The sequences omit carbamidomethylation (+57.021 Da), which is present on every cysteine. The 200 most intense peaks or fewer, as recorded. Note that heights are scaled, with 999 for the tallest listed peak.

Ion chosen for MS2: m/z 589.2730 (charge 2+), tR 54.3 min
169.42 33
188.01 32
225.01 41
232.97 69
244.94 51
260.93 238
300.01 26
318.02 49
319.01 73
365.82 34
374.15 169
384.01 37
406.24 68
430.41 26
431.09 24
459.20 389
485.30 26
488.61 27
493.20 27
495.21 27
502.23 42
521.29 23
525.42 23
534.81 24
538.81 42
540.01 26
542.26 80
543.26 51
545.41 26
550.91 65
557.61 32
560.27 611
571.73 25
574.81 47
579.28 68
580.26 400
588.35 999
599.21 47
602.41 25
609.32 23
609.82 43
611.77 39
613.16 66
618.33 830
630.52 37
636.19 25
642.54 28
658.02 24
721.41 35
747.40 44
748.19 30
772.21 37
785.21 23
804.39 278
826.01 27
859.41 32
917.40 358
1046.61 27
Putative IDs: {"MELGEPDSSGR": "99%"}
Chemical formula: C46H76N14O20S
Share of listed intensity explained: 60%
Cleavages seen: 8 of 10
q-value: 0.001
Neutral mass: 1176.531 Da
Fragment annotation:
618.33  y6
560.27  b5
580.26  prec-H2O(2+)
459.20  y9(2+)
917.40  y9
804.39  y8
260.93  b2 or y5(2+)
374.15  b3
542.26  b5-H2O
319.01  y3
232.97  a2
406.24  y4
747.40  y7
859.41  b8
1046.61  y10
521.29  y5

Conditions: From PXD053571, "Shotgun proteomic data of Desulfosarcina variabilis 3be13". Sample origin: Desulfosarcina variabilis str. Montpellier. Recorded for this sample: strain: 3be13; material: cell pellet. enzyme=trypsin. Analysis was carried out on Bruker Daltonics amaZon series. Fragment m/z values are accurate only to about 0.5.